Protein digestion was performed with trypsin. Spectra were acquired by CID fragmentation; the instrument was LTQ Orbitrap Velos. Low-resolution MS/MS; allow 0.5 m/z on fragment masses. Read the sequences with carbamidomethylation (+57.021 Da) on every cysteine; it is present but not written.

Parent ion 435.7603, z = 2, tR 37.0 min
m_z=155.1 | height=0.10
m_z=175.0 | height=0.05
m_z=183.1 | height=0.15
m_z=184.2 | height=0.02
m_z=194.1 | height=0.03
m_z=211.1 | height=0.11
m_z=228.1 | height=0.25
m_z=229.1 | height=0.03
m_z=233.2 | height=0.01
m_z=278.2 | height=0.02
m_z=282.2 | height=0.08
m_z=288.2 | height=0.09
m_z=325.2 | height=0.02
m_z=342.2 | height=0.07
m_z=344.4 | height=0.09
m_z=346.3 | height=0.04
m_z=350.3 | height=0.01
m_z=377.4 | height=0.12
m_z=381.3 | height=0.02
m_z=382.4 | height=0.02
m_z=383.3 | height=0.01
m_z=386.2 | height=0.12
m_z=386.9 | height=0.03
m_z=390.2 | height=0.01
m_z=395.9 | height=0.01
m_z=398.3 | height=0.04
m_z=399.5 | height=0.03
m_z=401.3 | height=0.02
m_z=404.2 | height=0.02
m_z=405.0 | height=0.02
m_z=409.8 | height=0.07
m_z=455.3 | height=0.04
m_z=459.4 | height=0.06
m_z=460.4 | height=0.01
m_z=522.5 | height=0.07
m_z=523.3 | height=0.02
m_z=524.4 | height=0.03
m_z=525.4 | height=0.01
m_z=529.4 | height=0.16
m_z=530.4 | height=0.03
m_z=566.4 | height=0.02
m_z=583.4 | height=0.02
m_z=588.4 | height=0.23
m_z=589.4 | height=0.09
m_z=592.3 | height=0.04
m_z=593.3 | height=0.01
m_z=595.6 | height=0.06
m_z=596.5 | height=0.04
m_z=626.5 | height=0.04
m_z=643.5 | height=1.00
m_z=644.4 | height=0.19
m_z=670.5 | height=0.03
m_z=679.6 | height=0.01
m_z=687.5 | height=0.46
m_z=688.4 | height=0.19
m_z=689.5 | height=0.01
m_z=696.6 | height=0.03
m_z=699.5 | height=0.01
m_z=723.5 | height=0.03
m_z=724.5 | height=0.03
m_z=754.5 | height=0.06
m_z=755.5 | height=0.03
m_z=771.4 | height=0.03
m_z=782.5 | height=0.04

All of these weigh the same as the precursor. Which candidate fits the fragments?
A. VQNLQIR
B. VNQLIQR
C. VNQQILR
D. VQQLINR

The peptide is VQNLQIR (A). The b and y ions that match come to 11 for A, 7 for B, 9 for C and 6 for D.

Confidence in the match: almost certain, 99%
Ions assigned: 175.0 [y1]; 211.1 [b2-NH3]; 228.1 [b2]; 288.2 [y2]; 342.2 [b3]; 386.2 [y6++]; 398.3 [y3-H2O]; 455.3 [b4]; 529.4 [y4]; 530.4 [y4 isotope]; 583.4 [b5]; 643.5 [y5]; 644.4 [y5 isotope]; 696.6 [b6]; 754.5 [y6-NH3]; 755.5 [y6-NH3 isotope]; 771.4 [y6]